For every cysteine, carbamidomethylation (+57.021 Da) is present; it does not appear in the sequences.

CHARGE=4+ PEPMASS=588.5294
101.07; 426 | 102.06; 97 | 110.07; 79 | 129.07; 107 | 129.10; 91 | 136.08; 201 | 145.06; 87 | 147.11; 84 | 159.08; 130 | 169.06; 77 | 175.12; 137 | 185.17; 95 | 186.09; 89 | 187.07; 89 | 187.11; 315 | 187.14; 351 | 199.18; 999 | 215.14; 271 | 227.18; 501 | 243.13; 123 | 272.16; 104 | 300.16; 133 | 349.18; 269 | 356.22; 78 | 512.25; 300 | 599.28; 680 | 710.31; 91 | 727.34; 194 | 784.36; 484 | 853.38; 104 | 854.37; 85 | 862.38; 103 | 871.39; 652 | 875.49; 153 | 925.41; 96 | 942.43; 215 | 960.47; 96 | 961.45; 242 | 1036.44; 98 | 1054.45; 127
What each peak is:
m/z 175.12: y1
m/z 349.18: y3
m/z 512.25: y4
m/z 599.28: y5
m/z 727.34: y6
m/z 784.36: y7
m/z 871.39: y8
m/z 942.43: y9
m/z 227.18: b2
m/z 356.22: b3
m/z 710.31: y6-NH3
m/z 853.38: y8-H2O
m/z 854.37: y8-NH3
m/z 925.41: y9-NH3
m/z 960.47: b9-H2O
m/z 199.18: a2
m/z 145.06: internal SG
m/z 159.08: internal AS
m/z 169.06: internal EG-H2O
m/z 186.09: internal GQ
m/z 187.07: internal EG
m/z 215.14: internal LE-CO
m/z 243.13: internal LE
m/z 300.16: internal LEG
m/z 101.07: imm. Q
m/z 102.06: imm. E
m/z 110.07: imm. H
m/z 136.08: imm. Y
Candidates, best first:
- LLEGEDAHLSSQQASGQSYSSR isolated at M+1 (confidence 90%)
Residues whose order the peaks leave open: G4-Q13

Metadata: The sample comes from Homo sapiens. Sample details: material: saliva; clinical group: healthy; fraction: 7. Enzyme: trypsin. Tandem mass spectra were obtained by HCD.